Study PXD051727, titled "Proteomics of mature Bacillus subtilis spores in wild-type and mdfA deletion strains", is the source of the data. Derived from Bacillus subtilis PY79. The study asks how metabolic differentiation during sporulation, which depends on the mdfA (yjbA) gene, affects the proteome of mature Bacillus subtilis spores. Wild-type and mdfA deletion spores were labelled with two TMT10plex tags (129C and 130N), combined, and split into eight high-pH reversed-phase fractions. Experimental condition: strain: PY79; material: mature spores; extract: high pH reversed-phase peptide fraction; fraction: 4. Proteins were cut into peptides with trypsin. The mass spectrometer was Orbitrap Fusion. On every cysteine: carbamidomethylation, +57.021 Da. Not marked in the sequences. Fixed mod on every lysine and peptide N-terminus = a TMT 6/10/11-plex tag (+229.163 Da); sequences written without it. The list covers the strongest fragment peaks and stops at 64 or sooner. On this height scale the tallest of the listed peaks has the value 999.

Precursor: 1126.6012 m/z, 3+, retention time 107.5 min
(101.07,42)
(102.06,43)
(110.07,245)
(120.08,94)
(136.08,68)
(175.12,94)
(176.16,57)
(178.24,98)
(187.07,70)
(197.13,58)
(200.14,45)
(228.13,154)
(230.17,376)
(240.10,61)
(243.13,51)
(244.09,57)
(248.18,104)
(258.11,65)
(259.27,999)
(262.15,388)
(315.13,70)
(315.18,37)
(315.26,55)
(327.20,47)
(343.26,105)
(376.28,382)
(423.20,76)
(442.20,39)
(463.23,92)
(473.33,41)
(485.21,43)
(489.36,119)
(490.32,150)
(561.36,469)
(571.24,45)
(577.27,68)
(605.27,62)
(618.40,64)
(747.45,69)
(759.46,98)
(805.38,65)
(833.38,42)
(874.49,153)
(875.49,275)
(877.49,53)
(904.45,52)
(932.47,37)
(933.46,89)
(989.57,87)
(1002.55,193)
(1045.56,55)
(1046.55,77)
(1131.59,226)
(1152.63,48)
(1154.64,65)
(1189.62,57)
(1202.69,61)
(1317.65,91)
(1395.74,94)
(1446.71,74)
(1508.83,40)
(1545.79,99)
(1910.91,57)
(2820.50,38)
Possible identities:
1) IFAPTDQEGEQVINVIGNAYIEEEIK (0.99)
PTMs: only the fixed ones
Chemical formula: C146[13C]8H243N33[15N]2O49
Organism: Bacillus subtilis
Residues the ladder does not order: P4-T5, G9-E10, Q11-A19, I21-E22
Annotated peaks:
(101.07,42) (Imm-Q)
(102.06,43) (Imm-E)
(110.07,245) (?)
(120.08,94) (Imm-F)
(136.08,68) (Imm-Y)
(175.12,94) (?)
(176.16,57) (?)
(178.24,98) (?)
(187.07,70) (?)
(197.13,58) (?)
(200.14,45) (?)
(228.13,154) (?)
(230.17,376) (tag ion)
(240.10,61) (?)
(243.13,51) (?)
(244.09,57) (?)
(248.18,104) (?)
(258.11,65) (?)
(259.27,999) (?)
(262.15,388) (?)
(315.13,70) (internal QEG)
(315.18,37) (?)
(315.26,55) (a1)
(327.20,47) (internal VIN)
(343.26,105) (b1)
(376.28,382) (y1)
(423.20,76) (?)
(442.20,39) (internal PTDQ)
(463.23,92) (?)
(473.33,41) (?)
(485.21,43) (?)
(489.36,119) (y2)
(490.32,150) (b2)
(561.36,469) (b3)
(571.24,45) (internal PTDQE)
(577.27,68) (?)
(605.27,62) (?)
(618.40,64) (y3)
(747.45,69) (y4)
(759.46,98) (b5)
(805.38,65) (?)
(833.38,42) (?)
(874.49,153) (b6)
(875.49,275) (?)
(877.49,53) (?)
(904.45,52) (?)
(932.47,37) (?)
(933.46,89) (?)
(989.57,87) (y6)
(1002.55,193) (b7)
(1045.56,55) (?)
(1046.55,77) (?)
(1131.59,226) (b8)
(1152.63,48) (y7)
(1154.64,65) (?)
(1189.62,57) (?)
(1202.69,61) (?)
(1317.65,91) (b10)
(1395.74,94) (?)
(1446.71,74) (?)
(1508.83,40) (?)
(1545.79,99) (?)
(1910.91,57) (?)
(2820.50,38) (?)